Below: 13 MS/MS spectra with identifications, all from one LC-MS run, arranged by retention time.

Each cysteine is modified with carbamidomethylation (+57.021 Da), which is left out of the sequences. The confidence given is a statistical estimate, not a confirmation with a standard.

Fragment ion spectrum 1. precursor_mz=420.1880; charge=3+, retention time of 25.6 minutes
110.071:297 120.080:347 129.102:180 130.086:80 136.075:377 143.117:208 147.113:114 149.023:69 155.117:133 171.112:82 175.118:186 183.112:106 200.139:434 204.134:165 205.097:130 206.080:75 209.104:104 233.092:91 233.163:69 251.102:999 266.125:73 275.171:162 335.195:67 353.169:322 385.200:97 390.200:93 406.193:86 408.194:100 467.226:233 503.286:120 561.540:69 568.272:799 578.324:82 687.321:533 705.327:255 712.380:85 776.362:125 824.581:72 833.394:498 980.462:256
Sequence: DYFGAHTYER
Confidence: firm, 99%
Modifications: none; Elemental formula: C57H75N15O18; Explained intensity: 67%; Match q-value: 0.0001; Observed mass: 1257.542 Da
Matched peaks:
mz,ion
110.071,imm. H
120.080,imm. F
136.075,imm. Y
175.118,y1
205.097,internal FG
209.104,internal AH
251.102,a2
266.125,internal GAH
353.169,y5 2+
408.194,y7-H2O 2+
467.226,y3
568.272,y4
687.321,y5-H2O
705.327,y5
776.362,y6
833.394,y7
980.462,y8

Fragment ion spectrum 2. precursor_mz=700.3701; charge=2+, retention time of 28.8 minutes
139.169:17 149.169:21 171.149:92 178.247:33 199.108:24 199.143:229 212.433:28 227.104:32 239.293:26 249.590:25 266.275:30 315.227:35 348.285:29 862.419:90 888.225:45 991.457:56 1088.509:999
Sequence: VVIPEEEETQVK
Confidence: good, 90%
Modifications: none; Elemental formula: C61H102N14O23; Explained intensity: 84%; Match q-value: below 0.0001; Observed mass: 1398.726 Da
Matched peaks:
mz,ion
171.149,a2
199.108,internal PE-CO
199.143,b2
227.104,internal PE
862.419,y7
991.457,y8
1088.509,y9

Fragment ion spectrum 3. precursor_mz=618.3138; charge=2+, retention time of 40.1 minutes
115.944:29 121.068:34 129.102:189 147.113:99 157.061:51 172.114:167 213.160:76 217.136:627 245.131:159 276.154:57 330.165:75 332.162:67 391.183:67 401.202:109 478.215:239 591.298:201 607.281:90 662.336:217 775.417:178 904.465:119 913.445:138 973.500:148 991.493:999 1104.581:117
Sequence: MLSEIAISDEK
Confidence: firm, 99%
Modifications: none; Elemental formula: C52H90N12O20S; Explained intensity: 83%; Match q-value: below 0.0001; Observed mass: 1234.613 Da
Matched peaks:
mz,ion
129.102,y1-H2O
147.113,y1
217.136,a2
245.131,b2
276.154,y2
330.165,internal LSE
332.162,b3
391.183,y3
401.202,internal SEIA
478.215,y4
591.298,y5
662.336,y6
775.417,y7
904.465,y8
991.493,y9
1104.581,y10

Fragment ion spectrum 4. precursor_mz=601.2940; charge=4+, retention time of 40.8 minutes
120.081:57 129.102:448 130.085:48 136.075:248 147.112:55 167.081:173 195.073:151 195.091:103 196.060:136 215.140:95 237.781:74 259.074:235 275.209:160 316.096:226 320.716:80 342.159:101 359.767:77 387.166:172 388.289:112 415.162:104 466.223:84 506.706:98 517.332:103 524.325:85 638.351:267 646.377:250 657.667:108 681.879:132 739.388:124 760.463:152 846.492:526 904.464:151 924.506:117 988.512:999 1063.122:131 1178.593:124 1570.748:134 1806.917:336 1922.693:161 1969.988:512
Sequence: EM[+15.9949]GVYSELHDHEISIEEIKK
Confidence: good, 90%
Modifications: oxidation on M2; Elemental formula: C104H164N26O37S; Explained intensity: 47%; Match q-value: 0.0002; Observed mass: 2401.147 Da
Matched peaks:
mz,ion
129.102,y1-H2O
130.085,y1-NH3
136.075,imm. Y
147.112,y1
259.074,b2-H2O
275.209,y2
316.096,b3-H2O
388.289,y3
415.162,b4-H2O
517.332,y4
646.377,y5
739.388,y12 2+
846.492,y7
1806.917,y15
1969.988,y16

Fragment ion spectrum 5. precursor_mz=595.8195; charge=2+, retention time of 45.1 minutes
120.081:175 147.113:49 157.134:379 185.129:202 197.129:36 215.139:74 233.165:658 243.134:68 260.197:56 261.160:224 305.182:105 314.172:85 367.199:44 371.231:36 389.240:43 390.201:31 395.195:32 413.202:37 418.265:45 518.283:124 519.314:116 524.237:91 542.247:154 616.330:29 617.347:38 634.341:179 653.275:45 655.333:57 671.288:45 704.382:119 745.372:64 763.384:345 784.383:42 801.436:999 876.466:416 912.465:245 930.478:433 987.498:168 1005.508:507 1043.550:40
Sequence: FIEPSVEEIK
Confidence: firm, 99%
Modifications: none; Elemental formula: C55H87N11O18; Explained intensity: 55%; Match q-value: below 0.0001; Observed mass: 1189.624 Da
Matched peaks:
mz,ion
120.081,imm. F
147.113,y1
215.139,internal IE-CO
233.165,a2
243.134,internal IE
260.197,y2
261.160,b2
371.231,y3-H2O
389.240,y3
390.201,b3
413.202,internal EPSV
518.283,y4
542.247,internal PSVEE
617.347,y5
655.333,internal PSVEEI
704.382,y6
784.383,b7-H2O
801.436,y7
912.465,y8-H2O
930.478,y8

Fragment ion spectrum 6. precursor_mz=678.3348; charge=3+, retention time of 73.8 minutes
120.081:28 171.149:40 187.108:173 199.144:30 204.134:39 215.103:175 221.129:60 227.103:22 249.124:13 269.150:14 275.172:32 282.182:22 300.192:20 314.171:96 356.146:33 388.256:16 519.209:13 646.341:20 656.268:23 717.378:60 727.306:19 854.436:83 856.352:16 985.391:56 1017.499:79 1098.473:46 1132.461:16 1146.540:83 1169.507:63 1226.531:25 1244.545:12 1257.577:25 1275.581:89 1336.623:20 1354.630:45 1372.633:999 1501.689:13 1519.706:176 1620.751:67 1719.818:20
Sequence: DVVVTFPEEYHAEELAGK
Confidence: firm, 99%
Modifications: none; Elemental formula: C92H137N21O31; Explained intensity: 91%; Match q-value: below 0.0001; Observed mass: 2031.983 Da
Matched peaks:
mz,ion
120.081,imm. F
171.149,internal VV-CO
187.108,a2
199.144,internal VV
204.134,y2
215.103,b2
221.129,internal TF-CO
227.103,internal PE
249.124,internal TF
275.172,y3
282.182,internal VVT-H2O
300.192,internal VVT
314.171,b3
356.146,internal PEE
388.256,y4
519.209,internal PEEY
646.341,y6
656.268,internal PEEYH
717.378,y7
727.306,internal PEEYHA
854.436,y8
1017.499,y9
1146.540,y10
1257.577,y11-H2O
1275.581,y11
1354.630,y12-H2O
1372.633,y12
1501.689,y13-H2O
1519.706,y13
1620.751,y14
1719.818,y15

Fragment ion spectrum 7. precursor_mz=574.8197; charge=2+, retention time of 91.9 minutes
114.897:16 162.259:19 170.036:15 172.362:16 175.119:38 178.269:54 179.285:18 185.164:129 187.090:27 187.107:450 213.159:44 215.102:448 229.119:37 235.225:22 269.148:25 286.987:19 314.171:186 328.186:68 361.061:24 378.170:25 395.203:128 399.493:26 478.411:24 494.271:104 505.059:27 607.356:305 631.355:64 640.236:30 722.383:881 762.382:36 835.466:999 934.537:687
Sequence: DVVIDLVGYR
Confidence: firm, 99%
Modifications: none; Elemental formula: C52H85N13O16; Explained intensity: 90%; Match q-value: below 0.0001; Observed mass: 1147.625 Da
Matched peaks:
mz,ion
175.119,y1
185.164,internal VI-CO
187.107,a2
213.159,internal VI
215.102,b2
229.119,internal ID
314.171,b3
328.186,internal VID
395.203,y3
494.271,y4
607.356,y5
722.383,y6
835.466,y7
934.537,y8

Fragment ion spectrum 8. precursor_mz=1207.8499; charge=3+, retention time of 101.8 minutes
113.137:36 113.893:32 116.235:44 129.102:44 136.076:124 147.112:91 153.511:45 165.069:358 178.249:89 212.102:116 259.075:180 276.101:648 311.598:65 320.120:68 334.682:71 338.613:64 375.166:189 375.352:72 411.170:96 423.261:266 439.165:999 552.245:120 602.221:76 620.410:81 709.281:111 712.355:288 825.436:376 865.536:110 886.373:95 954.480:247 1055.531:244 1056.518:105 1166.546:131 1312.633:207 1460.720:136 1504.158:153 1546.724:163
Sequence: M[+15.9949]QYLYADGDNHVFM[+15.9949]DNESFEQTELSSDYLK
Confidence: good, 90%
Modifications: oxidation on M1 and oxidation on M14; Elemental formula: C157H225N37O58S2; Explained intensity: 71%; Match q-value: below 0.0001; Observed mass: 3620.528 Da
Matched peaks:
mz,ion
129.102,y1-H2O
136.076,imm. Y
147.112,y1
212.102,b2-CH4SO
259.075,b2-NH3
276.101,b2
375.166,b3-CH4SO
411.170,a3
423.261,y3
439.165,b3
552.245,b4
712.355,y6
825.436,y7
954.480,y8
1055.531,y9
1166.546,y10-NH3
1312.633,y11
1546.724,y13

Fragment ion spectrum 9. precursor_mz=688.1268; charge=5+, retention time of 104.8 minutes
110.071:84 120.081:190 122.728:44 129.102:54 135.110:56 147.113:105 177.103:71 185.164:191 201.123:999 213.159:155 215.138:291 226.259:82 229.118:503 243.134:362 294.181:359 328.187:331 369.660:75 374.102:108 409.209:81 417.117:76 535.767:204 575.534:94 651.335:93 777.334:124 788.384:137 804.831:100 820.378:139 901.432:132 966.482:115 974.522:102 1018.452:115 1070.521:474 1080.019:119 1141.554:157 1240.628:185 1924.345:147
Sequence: DIVLELEDM[+15.9949]GFDIEASHHEVAPGQHEIDFK
Confidence: good, 90%
Modifications: oxidation on M9; Elemental formula: C151H226N38O52S; Explained intensity: 78%; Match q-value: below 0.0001; Observed mass: 3435.598 Da
Matched peaks:
mz,ion
110.071,imm. H
120.081,imm. F
129.102,y1-H2O
147.113,y1
185.164,internal IV-CO
201.123,a2
213.159,internal IV
215.138,internal LE-CO
229.118,b2
243.134,internal LE
294.181,y2
328.187,b3
409.209,y3
535.767,y9 2+
651.335,y5
788.384,y6
901.432,y16 2+
1070.521,y9
1080.019,y19 2+
1141.554,y10
1240.628,y11

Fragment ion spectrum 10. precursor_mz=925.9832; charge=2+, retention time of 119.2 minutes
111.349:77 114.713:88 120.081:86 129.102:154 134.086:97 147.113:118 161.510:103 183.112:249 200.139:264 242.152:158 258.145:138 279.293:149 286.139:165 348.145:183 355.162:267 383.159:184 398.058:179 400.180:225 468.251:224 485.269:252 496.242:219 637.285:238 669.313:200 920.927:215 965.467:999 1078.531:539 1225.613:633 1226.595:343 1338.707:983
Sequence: QVDGIIFLGGTITEEMK
Confidence: good, 90%
Modifications: none; Elemental formula: C82H135N19O27S; Explained intensity: 62%; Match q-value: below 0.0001; Observed mass: 1849.952 Da
Matched peaks:
mz,ion
120.081,imm. F
129.102,y1-H2O
147.113,y1
200.139,a2
286.139,internal DGI
383.159,b4-NH3
400.180,b4
496.242,b5-NH3
637.285,y5
965.467,y9
1078.531,y10
1225.613,y11
1338.707,y12

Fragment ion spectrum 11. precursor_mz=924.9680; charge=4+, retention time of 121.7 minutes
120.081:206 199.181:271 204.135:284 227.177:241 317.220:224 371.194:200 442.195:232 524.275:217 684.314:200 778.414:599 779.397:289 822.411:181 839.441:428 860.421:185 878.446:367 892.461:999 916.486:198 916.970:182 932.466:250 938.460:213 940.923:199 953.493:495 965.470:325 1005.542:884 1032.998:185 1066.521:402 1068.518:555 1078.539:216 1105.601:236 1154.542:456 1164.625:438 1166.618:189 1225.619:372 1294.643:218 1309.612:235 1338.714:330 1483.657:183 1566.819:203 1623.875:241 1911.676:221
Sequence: LLEQLNQPEAHLYQIDVQSDEEVINGFEQIGK
Confidence: good, 90%
Modifications: none; Elemental formula: C163H254N42O56; Explained intensity: 38%; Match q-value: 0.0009; Observed mass: 3695.843 Da
Matched peaks:
mz,ion
120.081,imm. F
199.181,a2
204.135,y2
227.177,b2
317.220,y3
371.194,internal LEQ
778.414,y7
839.441,b14 2+
892.461,y8
953.493,b16 2+
1005.542,y9

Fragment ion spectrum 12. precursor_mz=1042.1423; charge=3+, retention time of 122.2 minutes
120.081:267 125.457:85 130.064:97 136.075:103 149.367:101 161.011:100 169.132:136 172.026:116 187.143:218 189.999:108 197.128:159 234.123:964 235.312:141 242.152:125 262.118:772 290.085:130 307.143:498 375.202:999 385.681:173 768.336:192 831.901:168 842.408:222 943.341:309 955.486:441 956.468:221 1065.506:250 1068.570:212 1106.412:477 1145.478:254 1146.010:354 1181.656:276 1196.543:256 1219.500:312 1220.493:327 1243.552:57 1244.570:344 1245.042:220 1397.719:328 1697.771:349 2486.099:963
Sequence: NFIYTPVGFVCEHLEVLYDNDYECK
Confidence: good, 90%
Modifications: only the fixed ones; Elemental formula: C142H202N32O44S2; Explained intensity: 59%; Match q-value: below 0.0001; Observed mass: 3123.405 Da
Matched peaks:
mz,ion
120.081,imm. F
136.075,imm. Y
169.132,internal PV-CO
197.128,internal PV
234.123,a2
262.118,b2
307.143,y2
375.202,b3
943.341,y7
1106.412,y8
1145.478,y18 2+
1219.500,y9
1220.493,y9 13C
1243.552,y20 2+
1697.771,y13
2486.099,y20

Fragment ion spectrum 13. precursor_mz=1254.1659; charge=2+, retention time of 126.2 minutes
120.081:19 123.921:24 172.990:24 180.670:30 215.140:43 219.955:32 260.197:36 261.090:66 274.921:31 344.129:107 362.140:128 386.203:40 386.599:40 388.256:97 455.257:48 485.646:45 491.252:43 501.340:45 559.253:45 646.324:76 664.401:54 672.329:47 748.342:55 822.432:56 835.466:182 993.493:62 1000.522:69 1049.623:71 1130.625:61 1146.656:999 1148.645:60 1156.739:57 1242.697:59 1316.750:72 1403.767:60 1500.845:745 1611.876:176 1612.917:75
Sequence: METLFSGIQPSGIPTIGNYIGALK
Confidence: good, 90%
Modifications: none; Elemental formula: C114H183N27O34S; Explained intensity: 78%; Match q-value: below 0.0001; Observed mass: 2506.317 Da
Matched peaks:
mz,ion
120.081,imm. F
215.140,internal TL
260.197,y2
261.090,b2
344.129,b3-H2O
362.140,b3
386.203,internal SGIQ
388.256,y4
491.252,internal ETLF
501.340,y5
646.324,internal PTIGNY
664.401,y6
748.342,b7-H2O
835.466,y8
1146.656,y11
1242.697,y12-NH3
1316.750,y13
1403.767,y14
1500.845,y15
1611.876,y16-NH3

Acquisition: This sample is of Staphylococcus aureus origin. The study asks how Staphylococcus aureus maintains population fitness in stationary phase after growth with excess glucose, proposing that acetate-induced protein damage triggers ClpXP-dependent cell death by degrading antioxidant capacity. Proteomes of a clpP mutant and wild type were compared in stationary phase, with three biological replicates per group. Digestion: trypsin. For these measurements the instrument was Orbitrap Fusion Lumos.